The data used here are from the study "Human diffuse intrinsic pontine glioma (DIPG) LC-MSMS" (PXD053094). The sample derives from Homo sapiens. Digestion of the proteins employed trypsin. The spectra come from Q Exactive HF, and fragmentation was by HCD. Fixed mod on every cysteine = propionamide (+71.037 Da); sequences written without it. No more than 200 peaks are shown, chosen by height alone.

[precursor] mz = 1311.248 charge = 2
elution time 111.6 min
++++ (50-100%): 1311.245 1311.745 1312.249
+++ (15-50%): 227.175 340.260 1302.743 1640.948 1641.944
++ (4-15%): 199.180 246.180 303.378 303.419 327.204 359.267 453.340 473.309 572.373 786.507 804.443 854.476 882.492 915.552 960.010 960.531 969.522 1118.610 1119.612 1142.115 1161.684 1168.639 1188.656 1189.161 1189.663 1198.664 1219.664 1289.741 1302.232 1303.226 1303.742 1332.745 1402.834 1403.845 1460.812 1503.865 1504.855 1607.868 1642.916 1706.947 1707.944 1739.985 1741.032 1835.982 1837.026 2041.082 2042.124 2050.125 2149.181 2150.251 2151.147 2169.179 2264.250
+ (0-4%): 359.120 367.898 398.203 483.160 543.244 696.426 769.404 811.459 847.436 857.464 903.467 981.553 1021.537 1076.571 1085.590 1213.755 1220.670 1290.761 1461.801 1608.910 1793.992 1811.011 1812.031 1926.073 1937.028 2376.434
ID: ILLIQDDAVHTLQFVETLVNLVK, probability 0.99
Formula: C121H201N29O35
Calculated monoisotopic mass: 2620.4840 Da
Explained intensity: 79%
Backbone bonds with an ion: 20 of 22
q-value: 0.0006
Protein match: CCAAT/enhancer-binding protein zeta (CEBPZ, Q03701)
Taxon: Homo sapiens
Cleavage: one end was not made by the enzyme
Annotated peaks:
199.180,a2+
227.175,b2+
246.180,y2+
327.204,LVN internal
340.260,b3+
359.120,QDD internal
359.267,y3+
453.340,b4+
473.309,y4+
572.373,y5+
696.426,b6+
786.507,y7+
804.443,b14++
811.459,b7+
882.492,b8+
915.552,y8+
960.010,b17-H2O++
981.553,b9+
1076.571,y19-NH3++
1118.610,b10+
1119.612,b10+ isotope
1161.684,y10+
1188.656,b21++
1189.161,b21++ isotope
1189.663,b21++ 2nd isotope
1219.664,b11+
1220.670,b11+ isotope
1289.741,y11+
1302.232,prec-H2O++
1302.743,prec-NH3++
1311.245,prec++
1311.745,prec++ isotope
1312.249,prec++ 2nd isotope
1332.745,b12+
1402.834,y12+
1403.845,y12+ isotope
1460.812,b13+
1503.865,y13+
1607.868,b14+
1640.948,y14+
1641.944,y14+ isotope
1706.947,b15+
1707.944,b15+ isotope
1739.985,y15+
1793.992,y16-NH3+
1811.011,y16+
1835.982,b16+
1926.073,y17+
1937.028,b17+
2041.082,y18+
2050.125,b18+
2149.181,b19+
2151.147,y19-H2O+
2169.179,y19+
2264.250,y20-H2O+